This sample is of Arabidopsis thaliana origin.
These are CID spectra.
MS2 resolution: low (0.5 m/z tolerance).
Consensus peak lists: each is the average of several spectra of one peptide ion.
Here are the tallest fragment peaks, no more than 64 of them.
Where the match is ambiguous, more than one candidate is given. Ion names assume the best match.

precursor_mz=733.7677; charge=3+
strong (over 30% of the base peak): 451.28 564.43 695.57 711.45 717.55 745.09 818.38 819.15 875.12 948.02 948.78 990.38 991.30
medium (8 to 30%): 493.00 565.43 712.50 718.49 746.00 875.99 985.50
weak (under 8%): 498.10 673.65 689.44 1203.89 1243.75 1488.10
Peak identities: [(451.28, "y1 +K(itraq8)"), (564.43, "y2 +L"), (711.45, "y3 +F"), (717.55, "b4"), (493.00, "b7^2 +PAV"), (695.57, "b10^2 +EEF"), (745.09, "b11^2 +V"), (818.38, "b12^2 +F"), (875.12, "b13^2 +L"), (689.44, "a4"), (565.43, "y2+i"), (712.50, "y3+i"), (718.49, "b4+i")]
First choice: (itraq8)-IGEIPAVEEFVFLK(itraq8), 90%
Explained intensity: 60%
Cleavages seen: 6 of 13
Organism: Arabidopsis thaliana